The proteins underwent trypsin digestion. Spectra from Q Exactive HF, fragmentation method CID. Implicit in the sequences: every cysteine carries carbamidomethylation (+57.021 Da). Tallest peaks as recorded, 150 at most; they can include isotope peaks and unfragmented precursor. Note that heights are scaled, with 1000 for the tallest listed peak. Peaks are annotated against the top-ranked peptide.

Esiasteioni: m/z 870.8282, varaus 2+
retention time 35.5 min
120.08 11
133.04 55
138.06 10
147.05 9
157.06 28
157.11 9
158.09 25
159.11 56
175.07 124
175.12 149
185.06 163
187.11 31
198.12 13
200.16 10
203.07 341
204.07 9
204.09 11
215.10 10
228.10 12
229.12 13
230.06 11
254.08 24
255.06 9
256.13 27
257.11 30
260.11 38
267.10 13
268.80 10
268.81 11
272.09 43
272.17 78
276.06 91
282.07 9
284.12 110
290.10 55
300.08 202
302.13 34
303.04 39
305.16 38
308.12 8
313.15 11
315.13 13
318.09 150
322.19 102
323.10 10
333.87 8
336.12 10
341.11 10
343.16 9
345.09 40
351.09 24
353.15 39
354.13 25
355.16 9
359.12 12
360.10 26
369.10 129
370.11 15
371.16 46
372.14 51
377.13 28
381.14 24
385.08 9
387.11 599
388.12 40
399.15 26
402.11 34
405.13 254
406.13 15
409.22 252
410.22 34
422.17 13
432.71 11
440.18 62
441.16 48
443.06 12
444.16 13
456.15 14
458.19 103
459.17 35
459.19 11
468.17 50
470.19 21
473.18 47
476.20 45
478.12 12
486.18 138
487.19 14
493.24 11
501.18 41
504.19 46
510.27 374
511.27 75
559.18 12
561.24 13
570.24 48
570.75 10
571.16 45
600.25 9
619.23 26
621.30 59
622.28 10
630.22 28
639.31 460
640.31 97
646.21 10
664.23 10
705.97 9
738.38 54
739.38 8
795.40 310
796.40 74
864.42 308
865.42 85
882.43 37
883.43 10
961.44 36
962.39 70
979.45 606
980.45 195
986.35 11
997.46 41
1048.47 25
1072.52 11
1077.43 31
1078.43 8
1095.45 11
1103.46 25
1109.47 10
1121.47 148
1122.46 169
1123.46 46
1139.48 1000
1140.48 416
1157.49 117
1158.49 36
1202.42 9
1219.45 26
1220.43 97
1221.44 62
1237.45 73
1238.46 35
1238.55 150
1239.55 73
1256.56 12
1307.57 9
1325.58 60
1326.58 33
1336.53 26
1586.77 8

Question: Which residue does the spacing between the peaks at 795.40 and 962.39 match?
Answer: The gap equals 166.99 and corresponds to serine (S) with phosphorylation, which has a residue mass of 167.00.

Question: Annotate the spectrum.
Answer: 175.12 y1 +R, 322.19 y2 +F, 409.22 y3 +S, 510.27 y4 +T, 639.31 y5 +E, 738.38 y6 +V, 795.40 y7 +G, 962.39 y8 +S(ph), 1077.43 y9 +D, 1237.45 y10 +C, 619.23 y10^2, 1336.53 y11 +V, 203.07 b2 +DS, 318.09 b3 +D, 405.13 b4 +S, 504.19 b5 +V, 664.23 b6 +C, 157.11 y1-H2O, 158.09 y1-NH3, 305.16 y2-NH3, 493.24 y4-NH3, 621.30 y5-H2O, 622.28 y5-NH3, 864.42 y8-H3PO4, 432.71 y8-H3PO4^2, 979.45 y9-H3PO4, 1139.48 y10-H3PO4, 1219.45 y10-H2O, 1220.43 y10-NH3, 570.24 y10-H3PO4^2, 1238.55 y11-H3PO4, 1325.58 y12-H3PO4, 185.06 b2-H2O, 300.08 b3-H2O, 387.11 b4-H2O, 486.18 b5-H2O, 646.21 b6-H2O, 175.07 a2, 290.10 a3, 377.13 a4, 476.20 a5, 159.11 int SV-CO, 187.11 int SV, 229.12 int VE, 260.11 int VC, 276.06 int CD, 284.12 int DSV-H2O, 302.13 int DSV, 443.06 int CDS(ph), 120.08 immonium F, 133.04 immonium C(cam), 204.07 b2 M+1, 388.12 b4-H2O M+1, 406.13 b4 M+1, 410.22 y3 M+1, 487.19 b5-H2O M+1, 511.27 y4 M+1, 570.75 y10-H3PO4^2 M+1, 640.31 y5 M+1, 739.38 y6 M+1, 796.40 y7 M+1, 865.42 y8-H3PO4 M+1, 980.45 y9-H3PO4 M+1, 1078.43 y9 M+1, 1140.48 y10-H3PO4 M+1, 1221.44 y10-NH3 M+1, 1238.46 y10 M+1, 1239.55 y11-H3PO4 M+1, 1326.58 y12-H3PO4 M+1

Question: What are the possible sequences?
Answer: DSDSVCDS(ph)GVETSFR, probability 99%

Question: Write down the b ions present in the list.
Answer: b2, b3, b4, b5 and b6.

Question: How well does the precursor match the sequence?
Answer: Calc. m/z 870.8246, error +4.2 ppm.

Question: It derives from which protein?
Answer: Nuclear factor NF-kappa-B p105 subunit (NFKB1, P19838), residues 920 to 934.